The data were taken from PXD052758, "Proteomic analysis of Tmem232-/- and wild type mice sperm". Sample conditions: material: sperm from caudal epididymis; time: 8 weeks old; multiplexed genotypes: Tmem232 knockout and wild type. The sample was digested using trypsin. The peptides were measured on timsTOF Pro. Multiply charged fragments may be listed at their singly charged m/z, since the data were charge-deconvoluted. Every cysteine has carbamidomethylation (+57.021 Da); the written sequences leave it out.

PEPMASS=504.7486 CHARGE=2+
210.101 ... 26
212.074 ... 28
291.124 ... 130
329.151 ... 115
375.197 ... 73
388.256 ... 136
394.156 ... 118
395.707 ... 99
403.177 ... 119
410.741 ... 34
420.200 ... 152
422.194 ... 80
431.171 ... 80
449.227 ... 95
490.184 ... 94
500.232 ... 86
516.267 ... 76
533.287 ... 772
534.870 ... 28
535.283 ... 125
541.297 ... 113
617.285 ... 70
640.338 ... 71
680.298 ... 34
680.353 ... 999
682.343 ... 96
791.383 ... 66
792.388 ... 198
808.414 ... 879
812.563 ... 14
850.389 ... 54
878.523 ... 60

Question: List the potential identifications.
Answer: AEQFLNMR
Match confidence: 0.99

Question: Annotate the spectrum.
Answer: 420.200 is y3, 533.287 is y4, 680.353 is y5, 808.414 is y6, 329.151 is b3, 403.177 is y3-NH3, 516.267 is y4-NH3, 791.383 is y6-NH3

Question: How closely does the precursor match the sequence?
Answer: The calculated value is m/z 504.7502, and the resulting error is -3.2 ppm.

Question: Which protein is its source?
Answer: Cytochrome b-c1 complex subunit 2, mitochondrial (Uqcrc2, Q9DB77), residues 234 to 241.

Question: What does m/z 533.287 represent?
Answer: The ion y4 accounts for m/z 533.287: the last 4 residues (LNMR), charge 1+.